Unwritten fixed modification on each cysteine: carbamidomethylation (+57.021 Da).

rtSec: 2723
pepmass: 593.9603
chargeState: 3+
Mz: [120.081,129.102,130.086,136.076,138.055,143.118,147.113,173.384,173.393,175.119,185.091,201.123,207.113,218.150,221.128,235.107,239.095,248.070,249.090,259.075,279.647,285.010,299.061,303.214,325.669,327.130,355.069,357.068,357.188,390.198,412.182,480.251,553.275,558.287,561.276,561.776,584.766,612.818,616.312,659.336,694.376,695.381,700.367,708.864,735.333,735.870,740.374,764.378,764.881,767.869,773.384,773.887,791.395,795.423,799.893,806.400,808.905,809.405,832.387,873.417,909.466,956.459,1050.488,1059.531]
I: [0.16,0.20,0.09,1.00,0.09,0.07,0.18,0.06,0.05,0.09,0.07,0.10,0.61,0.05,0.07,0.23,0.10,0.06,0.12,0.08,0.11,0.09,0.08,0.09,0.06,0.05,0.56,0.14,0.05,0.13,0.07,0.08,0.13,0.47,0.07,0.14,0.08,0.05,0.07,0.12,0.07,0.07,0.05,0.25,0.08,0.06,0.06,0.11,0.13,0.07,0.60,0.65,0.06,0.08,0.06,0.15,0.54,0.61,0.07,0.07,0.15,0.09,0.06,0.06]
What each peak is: 147.113 [y1]; 390.198 [y4]; 558.287 [y6]; 279.647 [y6++]; 659.336 [y7]; 806.400 [y8]; 708.864 [y14++]; 773.384 [y15++]; 808.905 [y16++]; 235.107 [b2]; 873.417 [b8]; 561.276 [b10++]; 129.102 [y1-H2O]; 130.086 [y1-NH3]; 764.378 [y15-H2O++]; 799.893 [y16-H2O++]; 956.459 [b9-H2O]; 207.113 [a2]; 357.188 [int EAR]; 412.182 [int PAGGE]; 120.081 [imm F]; 136.076 [imm Y]; 764.881 [y15-H2O++ isotope]; 773.887 [y15++ isotope]; 809.405 [y16++ isotope]
Proposed peptide: YAEARPNATFTPAGGEK
Match confidence: 99%
Other candidates: nothing close
PTMs: none | Formula: C78H118N22O26 | Calculated monoisotopic mass: 1778.8588 Da | Precursor mass error: +0.2 ppm | Explained intensity: 65% | Backbone bonds with an ion: 9 of 16 | Observed mass: 1778.859 Da

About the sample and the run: Recorded for this sample: organism: human gut microbiota; material: fecal microbes (stool). Digestion enzyme: trypsin. Recorded with HCD fragmentation (instrument: Orbitrap Fusion).